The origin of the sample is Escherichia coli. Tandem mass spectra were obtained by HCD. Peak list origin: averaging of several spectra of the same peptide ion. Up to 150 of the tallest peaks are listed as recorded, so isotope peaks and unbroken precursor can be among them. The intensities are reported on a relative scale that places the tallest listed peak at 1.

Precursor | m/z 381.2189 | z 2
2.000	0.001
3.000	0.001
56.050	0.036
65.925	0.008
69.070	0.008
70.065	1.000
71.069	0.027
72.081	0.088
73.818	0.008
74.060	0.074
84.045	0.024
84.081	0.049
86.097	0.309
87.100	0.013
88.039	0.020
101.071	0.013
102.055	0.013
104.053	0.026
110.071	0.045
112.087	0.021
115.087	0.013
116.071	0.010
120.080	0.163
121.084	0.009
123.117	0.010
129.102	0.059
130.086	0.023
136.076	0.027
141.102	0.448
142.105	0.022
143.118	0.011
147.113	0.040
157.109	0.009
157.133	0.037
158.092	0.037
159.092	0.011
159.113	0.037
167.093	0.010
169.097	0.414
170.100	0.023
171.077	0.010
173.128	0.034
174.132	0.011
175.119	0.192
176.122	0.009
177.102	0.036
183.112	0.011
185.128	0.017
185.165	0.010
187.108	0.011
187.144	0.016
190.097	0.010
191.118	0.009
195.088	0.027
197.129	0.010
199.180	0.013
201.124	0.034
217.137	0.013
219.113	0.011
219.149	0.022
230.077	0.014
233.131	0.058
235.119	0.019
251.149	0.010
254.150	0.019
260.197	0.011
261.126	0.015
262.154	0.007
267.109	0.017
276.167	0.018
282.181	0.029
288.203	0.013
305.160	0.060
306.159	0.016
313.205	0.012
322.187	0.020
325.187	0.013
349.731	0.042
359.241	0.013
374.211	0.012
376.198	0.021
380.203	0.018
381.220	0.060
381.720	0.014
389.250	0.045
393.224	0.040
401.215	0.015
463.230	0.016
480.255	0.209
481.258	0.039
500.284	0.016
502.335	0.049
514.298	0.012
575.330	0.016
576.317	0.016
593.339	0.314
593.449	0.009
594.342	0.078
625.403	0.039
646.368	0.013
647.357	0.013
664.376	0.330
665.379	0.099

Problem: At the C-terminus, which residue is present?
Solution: Arginine (R).

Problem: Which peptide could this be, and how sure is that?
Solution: PALSAFR - 99%

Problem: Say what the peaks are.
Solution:
m/z 70.065: Imm-P
m/z 71.069: Imm-P+i
m/z 86.097: Imm-L/I
m/z 87.100: Imm-L/I+i
m/z 112.087: Imm-R-NH3
m/z 120.080: Imm-F
m/z 121.084: Imm-F+i
m/z 141.102: a2
m/z 142.105: a2+i
m/z 157.109: y1-H2O
m/z 157.133: int(AL-CO)
m/z 158.092: y1-NH3
m/z 169.097: b2
m/z 170.100: b2+i
m/z 173.128: int(LS-CO)
m/z 174.132: int(LS-CO)+i
m/z 175.119: y1
m/z 176.122: y1+i
m/z 183.112: int(LS-H2O)
m/z 185.128: int(AL)
m/z 191.118: int(AF-CO)
m/z 201.124: int(LS)
m/z 219.113: int(AF)
m/z 282.181: b3
m/z 305.160: y2-NH3
m/z 306.159: y2-NH3+i
m/z 322.187: y2
m/z 376.198: y3-NH3
m/z 381.220: parent^2
m/z 381.720: parent^2+i
m/z 393.224: y3
m/z 463.230: y4-NH3
m/z 480.255: y4
m/z 481.258: y4+i
m/z 575.330: y5-H2O
m/z 576.317: y5-NH3
m/z 593.339: y5
m/z 594.342: y5+i
m/z 646.368: y6-H2O
m/z 664.376: y6
m/z 665.379: y6+i

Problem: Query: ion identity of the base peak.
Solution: What appears at m/z 70.065 is Imm-P, namely the immonium ion of proline.

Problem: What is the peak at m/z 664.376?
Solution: The ion observed at m/z 664.376 is y6. It represents the last 6 residues (ALSAFR), charge 1+.

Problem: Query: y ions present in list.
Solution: y1, y2, y3, y4, y5 and y6.

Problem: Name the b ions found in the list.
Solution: b2 and b3.